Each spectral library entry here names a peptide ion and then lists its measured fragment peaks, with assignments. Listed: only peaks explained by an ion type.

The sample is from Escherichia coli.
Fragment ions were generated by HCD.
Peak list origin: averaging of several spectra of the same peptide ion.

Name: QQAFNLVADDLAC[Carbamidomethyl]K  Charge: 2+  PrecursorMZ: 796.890
101.072:21 a1
120.081:57 imm. F
129.102:51 y1-H2O
130.087:18 y1-NH3
147.113:36 y1
239.114:38 b2-H2O
240.098:80 b2-NH3
257.125:35 b2
262.119:20 internal FN
307.144:87 y2
310.151:23 b3-H2O
311.135:99 b3-NH3
328.162:24 b3
333.156:23 internal AFN
378.181:48 y3
458.204:19 b4-NH3
491.265:37 y4
571.262:14 b5-H2O
572.247:22 b5-NH3
606.292:35 y5
684.346:17 b6-H2O
685.331:50 b6-NH3
721.318:30 y6
783.415:14 b7-H2O
787.884:55 prec-H2O(2+)
792.356:100 y7
891.424:76 y8
1004.508:34 y9
1084.504:23 b10-H2O
1118.552:40 y10
1265.618:24 y11
1336.656:33 y12
P(correct): 0.99